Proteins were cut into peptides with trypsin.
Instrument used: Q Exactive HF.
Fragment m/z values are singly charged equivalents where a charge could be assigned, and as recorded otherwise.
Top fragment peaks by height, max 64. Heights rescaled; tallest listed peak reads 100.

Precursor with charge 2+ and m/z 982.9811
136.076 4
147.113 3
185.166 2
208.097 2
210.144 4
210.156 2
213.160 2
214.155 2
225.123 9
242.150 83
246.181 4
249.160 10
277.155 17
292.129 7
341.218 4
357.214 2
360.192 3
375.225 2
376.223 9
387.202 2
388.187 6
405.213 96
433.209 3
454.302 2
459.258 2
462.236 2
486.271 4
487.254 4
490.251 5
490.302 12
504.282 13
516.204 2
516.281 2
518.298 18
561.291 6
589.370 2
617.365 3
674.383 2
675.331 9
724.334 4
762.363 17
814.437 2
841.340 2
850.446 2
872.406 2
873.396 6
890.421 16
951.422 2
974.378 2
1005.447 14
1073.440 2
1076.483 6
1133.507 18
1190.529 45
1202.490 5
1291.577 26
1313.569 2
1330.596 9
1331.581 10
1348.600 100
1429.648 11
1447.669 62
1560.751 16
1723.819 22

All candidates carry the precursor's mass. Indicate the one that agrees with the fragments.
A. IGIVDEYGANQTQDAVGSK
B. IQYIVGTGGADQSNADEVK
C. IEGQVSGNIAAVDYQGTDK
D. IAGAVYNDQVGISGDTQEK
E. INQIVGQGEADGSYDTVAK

(B)
The counts of b and y ions that match are 1 for A, 23 for B, 1 for C, 3 for D and 1 for E.

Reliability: very strong
Marked peaks: 147.113 = y1; 246.181 = y2; 375.225 = y3; 490.251 = y4; 561.291 = y5; 675.331 = y6; 762.363 = y7; 890.421 = y8; 1005.447 = y9; 1076.483 = y10; 1133.507 = y11; 1190.529 = y12; 1291.577 = y13; 1348.600 = y14; 1447.669 = y15; 724.334 = y15++; 1560.751 = y16; 1723.819 = y17; 242.150 = b2; 405.213 = b3; 518.298 = b4; 617.365 = b5; 674.383 = b6; 357.214 = y3-H2O; 872.406 = y8-H2O; 873.396 = y8-NH3; 1330.596 = y14-H2O; 1331.581 = y14-NH3; 1429.648 = y15-H2O; 225.123 = b2-NH3; 387.202 = b3-H2O; 388.187 = b3-NH3; 214.155 = a2; 490.302 = a4; 589.370 = a5; 185.166 = internal IV-CO; 213.160 = internal IV; 249.160 = internal YI-CO; 277.155 = internal YI; 292.129 = internal QY; 376.223 = internal YIV; 504.282 = internal QYIV; 136.076 = imm. Y